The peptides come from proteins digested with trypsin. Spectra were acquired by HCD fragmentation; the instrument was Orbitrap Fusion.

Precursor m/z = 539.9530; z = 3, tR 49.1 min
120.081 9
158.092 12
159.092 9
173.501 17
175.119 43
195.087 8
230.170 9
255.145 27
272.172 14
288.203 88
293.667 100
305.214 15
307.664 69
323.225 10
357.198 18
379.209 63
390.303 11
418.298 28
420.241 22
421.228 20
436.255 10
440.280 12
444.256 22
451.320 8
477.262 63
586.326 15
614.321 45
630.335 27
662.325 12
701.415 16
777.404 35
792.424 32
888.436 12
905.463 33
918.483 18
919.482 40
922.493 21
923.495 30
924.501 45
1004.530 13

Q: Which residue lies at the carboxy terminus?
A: Residue: arginine (R).

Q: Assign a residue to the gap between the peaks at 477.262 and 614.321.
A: The observed gap, 137.059, agrees with the residue mass of histidine (H), 137.059.

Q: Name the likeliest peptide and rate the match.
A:
1) [TMTpro]-DGHVQFWTAPR: 99%

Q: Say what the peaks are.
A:
y1+	175.119
y2+	272.172
y4+	444.256
y5+	630.335
y6+	777.404
y7+	905.463
y8+	1004.530
b1+	420.241
b2+	477.262
b3+	614.321
b3++	307.664
b4++	357.198
b5++	421.228
y1-NH3+	158.092
y2-NH3+	255.145
y7-NH3+	888.436
a3+	586.326
internal GH	195.087
immonium F	120.081
immonium W	159.092
whole tag	305.214

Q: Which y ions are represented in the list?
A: y1, y2, y4, y5, y6, y7 and y8.

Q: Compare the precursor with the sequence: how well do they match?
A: Calculated m/z 539.9534 implies an error of -0.8 ppm.

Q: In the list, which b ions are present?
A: b1, b2, b3, b4 and b5.